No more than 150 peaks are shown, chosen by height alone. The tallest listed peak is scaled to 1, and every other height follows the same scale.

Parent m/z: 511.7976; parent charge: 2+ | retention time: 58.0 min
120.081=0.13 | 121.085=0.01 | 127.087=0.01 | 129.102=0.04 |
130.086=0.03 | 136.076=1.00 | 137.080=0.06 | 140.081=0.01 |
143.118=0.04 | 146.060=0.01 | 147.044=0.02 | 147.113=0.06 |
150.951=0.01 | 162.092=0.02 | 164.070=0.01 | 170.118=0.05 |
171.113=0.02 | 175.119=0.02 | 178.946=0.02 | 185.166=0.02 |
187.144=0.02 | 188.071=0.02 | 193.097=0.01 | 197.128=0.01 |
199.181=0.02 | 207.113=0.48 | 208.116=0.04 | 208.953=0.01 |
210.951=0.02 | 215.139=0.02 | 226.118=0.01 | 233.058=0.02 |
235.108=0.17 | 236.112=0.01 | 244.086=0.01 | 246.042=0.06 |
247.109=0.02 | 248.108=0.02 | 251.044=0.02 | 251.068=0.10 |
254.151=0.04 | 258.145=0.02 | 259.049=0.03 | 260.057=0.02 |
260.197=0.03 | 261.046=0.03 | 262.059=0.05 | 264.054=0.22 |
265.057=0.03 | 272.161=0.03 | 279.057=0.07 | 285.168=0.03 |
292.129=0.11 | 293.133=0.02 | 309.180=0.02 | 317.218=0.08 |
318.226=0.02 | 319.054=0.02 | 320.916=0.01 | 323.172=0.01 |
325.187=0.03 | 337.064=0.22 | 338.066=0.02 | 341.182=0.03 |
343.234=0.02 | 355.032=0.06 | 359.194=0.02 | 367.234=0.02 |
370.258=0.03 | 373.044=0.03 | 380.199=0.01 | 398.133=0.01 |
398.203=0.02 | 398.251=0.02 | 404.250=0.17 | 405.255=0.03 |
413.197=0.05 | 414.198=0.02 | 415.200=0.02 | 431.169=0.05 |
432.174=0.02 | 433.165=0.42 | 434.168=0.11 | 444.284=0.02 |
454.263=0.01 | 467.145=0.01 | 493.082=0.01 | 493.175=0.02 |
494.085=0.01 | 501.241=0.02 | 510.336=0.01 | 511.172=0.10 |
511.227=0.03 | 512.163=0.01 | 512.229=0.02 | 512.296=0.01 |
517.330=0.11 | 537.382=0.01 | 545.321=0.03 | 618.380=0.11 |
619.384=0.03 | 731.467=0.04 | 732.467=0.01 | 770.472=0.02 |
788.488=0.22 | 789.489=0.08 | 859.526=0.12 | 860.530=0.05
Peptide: YAGLTISGLK - 0.99
Molecular formula: C47H79N11O14
Theoretical neutral mass: 1021.5808 Da
Precursor mass error: -0.1 ppm
Explained intensity: 54%
Backbone bonds with an ion: 9 of 9
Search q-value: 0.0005
Taxon: Echinicola pacifica
Residues whose order the peaks leave open: none
Fragment ions: 147.11 y1, 260.20 y2, 317.22 y3, 404.25 y4, 517.33 y5, 618.38 y6, 731.47 y7, 788.49 y8, 859.53 y9, 235.11 b2, 292.13 b3, 129.10 y1-H2O, 130.09 y1-NH3, 770.47 y8-H2O, 207.11 a2, 143.12 int(GL-CO), 171.11 int(GL), 187.14 int(LT-CO), 197.13 int(LT-H2O), 215.14 int(LT), 254.15 int(GLT-H2O), 258.15 int(ISG), 272.16 int(GLT), 359.19 int(TISG), 136.08 Imm-Y, 137.08 Imm-Y isotope, 208.12 a2 isotope, 236.11 b2 isotope, 293.13 b3 isotope, 405.26 y4 isotope, 619.38 y6 isotope, 732.47 y7 isotope, 789.49 y8 isotope, 860.53 y9 isotope

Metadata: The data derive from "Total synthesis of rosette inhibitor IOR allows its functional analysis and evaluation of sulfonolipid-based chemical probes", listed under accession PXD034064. The study examines the function and protein binding partners of the bacterial sulfonolipid IOR-1A, an inhibitor of rosette formation in the choanoflagellate Salpingoeca rosetta. Synthetic photoaffinity IOR probes were applied to live cells or lysates of S. rosetta and of the bacteria Algoriphagus machipongonensis and Echinicola pacifica. After UV crosslinking, probe-bound proteins were enriched and identified by chemical proteomics. Enzyme used for proteolysis: trypsin.